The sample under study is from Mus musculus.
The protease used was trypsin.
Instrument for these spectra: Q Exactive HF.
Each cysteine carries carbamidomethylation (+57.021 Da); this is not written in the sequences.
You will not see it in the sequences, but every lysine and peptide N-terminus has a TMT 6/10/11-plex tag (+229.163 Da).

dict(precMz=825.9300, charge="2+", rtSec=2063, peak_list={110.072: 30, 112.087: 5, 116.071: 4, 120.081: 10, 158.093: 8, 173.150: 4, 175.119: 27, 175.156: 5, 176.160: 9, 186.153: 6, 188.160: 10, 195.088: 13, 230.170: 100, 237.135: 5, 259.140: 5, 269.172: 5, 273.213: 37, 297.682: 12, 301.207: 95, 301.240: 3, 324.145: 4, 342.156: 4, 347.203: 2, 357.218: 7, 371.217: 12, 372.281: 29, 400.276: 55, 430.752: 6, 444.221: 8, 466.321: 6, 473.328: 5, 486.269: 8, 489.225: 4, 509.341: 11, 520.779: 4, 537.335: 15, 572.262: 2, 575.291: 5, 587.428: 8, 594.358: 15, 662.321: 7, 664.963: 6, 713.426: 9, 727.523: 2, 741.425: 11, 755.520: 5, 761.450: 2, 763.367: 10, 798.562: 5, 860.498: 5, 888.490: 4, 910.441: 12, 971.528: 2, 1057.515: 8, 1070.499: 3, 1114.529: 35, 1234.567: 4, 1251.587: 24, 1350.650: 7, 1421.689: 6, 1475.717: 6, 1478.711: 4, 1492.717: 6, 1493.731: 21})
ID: AVHGFFTSNNATR - 90%
PTMs: only the fixed ones
Theoretical neutral mass: 1649.8477 Da
Share of listed intensity explained: 78%
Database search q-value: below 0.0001
Source protein: 26S proteasome non-ATPase regulatory subunit 3 (Psmd3, P14685)
Residues: 112-124
Explained peaks: 230.170 cleaved tag, 301.207 b1, 400.276 b2, 273.213 a1, 1114.529 y10, 110.072 immonium H, 372.281 a2, 175.119 y1, 1251.587 y11, 537.335 b3, 594.358 b4, 195.088 HG internal, 910.441 y8, 509.341 a3, 741.425 b5, 120.081 immonium F, 763.367 y7, 713.426 a5, 1057.515 y9, 158.093 y1-NH3, 486.269 b7-H2O^2, 444.221 y4-NH3, 1350.650 y12, 662.321 y6, 237.135 VH internal, 259.140 y2-NH3, 112.087 immonium R-NH3, 860.498 a6, 575.291 y5, 888.490 b6, 489.225 HGFF internal, 342.156 HGF internal, 1234.567 y11-NH3, 971.528 b7-H2O, 347.203 y3